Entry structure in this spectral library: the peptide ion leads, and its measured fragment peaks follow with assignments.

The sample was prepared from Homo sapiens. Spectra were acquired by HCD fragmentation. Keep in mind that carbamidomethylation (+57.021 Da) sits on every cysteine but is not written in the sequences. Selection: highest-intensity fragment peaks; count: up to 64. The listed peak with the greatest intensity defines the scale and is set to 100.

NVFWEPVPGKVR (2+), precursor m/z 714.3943
101.070 1
110.071 2
120.081 19 imm(F)
122.081 2
129.102 9
130.065 2
136.075 2
159.091 6 imm(W)
166.085 2
169.097 3
169.133 2 int. PV-CO
171.112 1
173.129 1
175.086 6
175.119 4 y(1)
186.123 48 a(2)
197.129 2 int. PV
201.123 2
214.118 51 b(2)
216.102 1
228.133 1
233.148 1
263.139 2
283.178 2 int. PGK
288.135 1 int. WE-CO
299.102 2
306.160 10 int. FW-CO
316.128 4 int. WE
333.191 2 a(3)
334.155 16 int. FW
346.140 2
361.187 31 b(3)
376.741 4 y(7)²⁺
432.258 3 y(8)-H2O²⁺
450.164 1
459.303 1 y(4)
463.194 5 int. FWE
500.313 1
502.239 1
534.301 2 y(9)²⁺
539.326 3 y(5)-NH3
547.268 6 b(4)
556.355 20 y(5)
607.707 1
607.837 3 y(10)²⁺
608.335 3 y(10)²⁺ iso1
622.281 3
624.345 1
648.310 1 a(5)
655.421 3 y(6)
662.372 2
676.306 5 b(5)
705.893 1
706.816 2
720.702 2
735.447 2 y(7)-NH3
752.475 100 y(7)
863.504 4 y(8)-H2O
881.518 40 y(8)
1067.597 38 y(9)
1096.491 2
1191.528 1
1214.666 25 y(10)
1392.712 1
Confidence: 0.99

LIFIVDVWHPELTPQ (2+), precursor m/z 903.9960
105.506 3
110.952 3
120.080 9 imm(F)
130.049 3 y(1)-NH3
139.324 3
147.076 9 y(1)
151.565 3
199.179 31 a(2)
224.400 3
227.174 40 b(2)
233.164 13 int. IF-CO
244.128 100 y(2)
252.757 4
261.158 9 int. IF
335.997 3
345.173 11 y(3)
360.227 7 int. FIV
364.098 3
374.242 38 b(3)
396.954 3
438.216 3
459.333 6 a(4)
473.301 5
487.327 7 b(4)
538.235 6 int. DVWH
578.290 5
614.982 4
637.308 5
646.305 3
684.351 12 y(6)
729.294 3
746.986 3
775.607 3
821.418 5 y(7)
823.355 4
846.122 5
889.273 4
893.866 3
897.623 4
898.432 4
910.983 3
912.205 5
971.654 4
978.466 5
1007.487 6 y(8)
1084.185 4
1123.619 9 b(9)
1124.607 6
1135.541 3
1218.998 3
1221.585 13 y(10)
1319.672 5
1320.656 22 y(11)
1337.659 7
1338.681 5
1433.738 8 y(12)
1434.766 8
1462.792 5 b(12)
1520.865 4
1545.840 5 b(13)-H2O
1546.814 8
1563.830 9 b(13)
1564.846 14 b(13) iso1
1580.797 9 y(13)
Confidence: 0.99

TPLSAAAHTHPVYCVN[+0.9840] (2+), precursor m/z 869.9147
136.076 46 imm(Y)
169.134 42 int. PV-CO
171.113 89 a(2)
175.119 26
179.049 29
181.097 33 b(2)-H2O
183.149 40 int. PL-CO
197.129 37 int. PV
199.108 92 b(2)
211.144 30 int. PL
232.111 53 int. CV-CO
260.106 35 int. CV
286.140 47
290.081 26
293.114 20
294.181 28 b(3)-H2O
296.106 19 int. YC-CO
298.176 32 int. PLS
301.130 18
312.192 57 b(3)
318.177 17
324.101 79 int. YC
332.160 27
360.192 32 int. PVY
371.229 31 a(4)
381.213 33 b(4)-H2O
393.144 32 y(3)
399.224 50 b(4)
423.170 32 int. VYC
429.215 20
431.261 20
447.210 16 int. AHTH
452.250 44 b(5)-H2O
470.261 20 b(5)
480.258 17
494.254 31 b(10)²⁺
518.246 20
520.222 31 int. PVYC
523.287 20 b(6)-H2O
541.299 24 b(6)
542.780 28 b(11)²⁺
578.317 44
589.282 19
592.313 29 b(12)²⁺
612.337 20 b(7)
619.289 20 int. PVYCV
657.356 100
673.844 22 b(13)²⁺
676.316 32
749.396 26 b(8)
752.328 50 y(6)
789.401 21
832.431 24 b(9)-H2O
850.442 38 b(9)
886.454 21
889.387 18 y(7)
969.489 28 b(10)-H2O
987.501 53 b(10)
1127.498 19 y(9)
1183.621 18 b(12)
1198.531 21 y(10)
1269.561 18 y(11)
1340.604 21 y(12)
1427.637 33 y(13)
Confidence: 0.99